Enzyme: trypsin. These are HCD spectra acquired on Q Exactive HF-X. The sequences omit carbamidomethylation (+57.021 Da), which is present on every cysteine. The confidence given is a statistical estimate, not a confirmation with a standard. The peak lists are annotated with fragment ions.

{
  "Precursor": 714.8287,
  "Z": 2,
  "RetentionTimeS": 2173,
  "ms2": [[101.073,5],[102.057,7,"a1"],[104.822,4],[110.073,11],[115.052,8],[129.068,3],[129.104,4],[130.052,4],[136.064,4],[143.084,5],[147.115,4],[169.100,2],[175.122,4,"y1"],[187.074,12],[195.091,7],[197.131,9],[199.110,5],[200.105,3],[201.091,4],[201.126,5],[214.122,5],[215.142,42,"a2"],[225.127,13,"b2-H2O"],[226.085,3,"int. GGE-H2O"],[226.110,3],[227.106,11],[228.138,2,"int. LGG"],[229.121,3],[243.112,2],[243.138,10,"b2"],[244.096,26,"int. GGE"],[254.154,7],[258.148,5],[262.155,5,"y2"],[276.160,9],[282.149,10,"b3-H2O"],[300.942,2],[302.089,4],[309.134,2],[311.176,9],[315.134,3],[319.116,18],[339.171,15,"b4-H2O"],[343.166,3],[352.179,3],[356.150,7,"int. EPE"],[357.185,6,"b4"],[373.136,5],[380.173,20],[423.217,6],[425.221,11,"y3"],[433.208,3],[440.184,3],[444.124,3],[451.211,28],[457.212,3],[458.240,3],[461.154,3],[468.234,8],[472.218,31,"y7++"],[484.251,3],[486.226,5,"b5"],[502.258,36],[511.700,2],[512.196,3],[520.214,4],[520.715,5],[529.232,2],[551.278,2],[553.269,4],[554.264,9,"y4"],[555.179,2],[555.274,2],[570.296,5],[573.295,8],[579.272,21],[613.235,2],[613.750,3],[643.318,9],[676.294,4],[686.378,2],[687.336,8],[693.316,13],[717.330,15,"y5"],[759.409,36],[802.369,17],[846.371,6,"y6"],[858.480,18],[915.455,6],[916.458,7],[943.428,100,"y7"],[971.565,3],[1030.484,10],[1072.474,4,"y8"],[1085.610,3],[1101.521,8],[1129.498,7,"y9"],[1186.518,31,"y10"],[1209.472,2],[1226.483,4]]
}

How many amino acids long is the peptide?
Length: 12 residues.

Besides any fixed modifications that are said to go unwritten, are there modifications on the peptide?
No, none.

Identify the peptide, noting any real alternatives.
{"ELGGEPEYEYSR": "99%"}
Looks chimeric with: AAAENIVPNTTGAAK, 2+, precursor 714.39. Ions: 143.084 = b2; 147.115 = y1; 214.122 = b3; 343.166 = b4; 457.212 = b5; 570.296 = b6; 759.409 = y8; 858.480 = y9; 971.565 = y10; 1085.610 = y11